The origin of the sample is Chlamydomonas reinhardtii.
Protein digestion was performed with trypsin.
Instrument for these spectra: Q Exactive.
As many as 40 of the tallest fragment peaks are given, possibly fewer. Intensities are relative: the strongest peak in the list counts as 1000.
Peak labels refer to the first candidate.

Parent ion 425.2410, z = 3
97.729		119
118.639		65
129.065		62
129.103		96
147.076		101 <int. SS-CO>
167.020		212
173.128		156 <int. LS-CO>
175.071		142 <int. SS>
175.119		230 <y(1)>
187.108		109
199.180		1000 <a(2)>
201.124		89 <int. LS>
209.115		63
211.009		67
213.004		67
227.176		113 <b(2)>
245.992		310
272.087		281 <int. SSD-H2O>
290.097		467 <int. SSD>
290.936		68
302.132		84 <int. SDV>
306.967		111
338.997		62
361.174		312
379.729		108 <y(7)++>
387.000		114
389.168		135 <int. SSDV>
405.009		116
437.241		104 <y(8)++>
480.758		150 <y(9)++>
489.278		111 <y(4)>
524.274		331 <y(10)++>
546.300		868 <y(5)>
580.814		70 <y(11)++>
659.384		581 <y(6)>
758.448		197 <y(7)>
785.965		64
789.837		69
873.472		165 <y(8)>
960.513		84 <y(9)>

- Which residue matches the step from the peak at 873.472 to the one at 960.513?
  Gap 87.041: serine (S), residue mass 87.032.

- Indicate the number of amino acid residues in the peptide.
  12 residues long.

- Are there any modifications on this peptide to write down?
  No reportable modification.

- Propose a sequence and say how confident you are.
  LLSSDVLGKGER [firm, 99%]

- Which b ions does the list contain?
  b2.

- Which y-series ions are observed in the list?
  y1, y4, y5, y6, y7, y8, y9, y10 and y11.

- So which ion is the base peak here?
  Peak m/z 199.180 -> a(2): the first 2 residues (LL), charge 1+, minus CO.

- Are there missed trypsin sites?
  1 missed: after K9.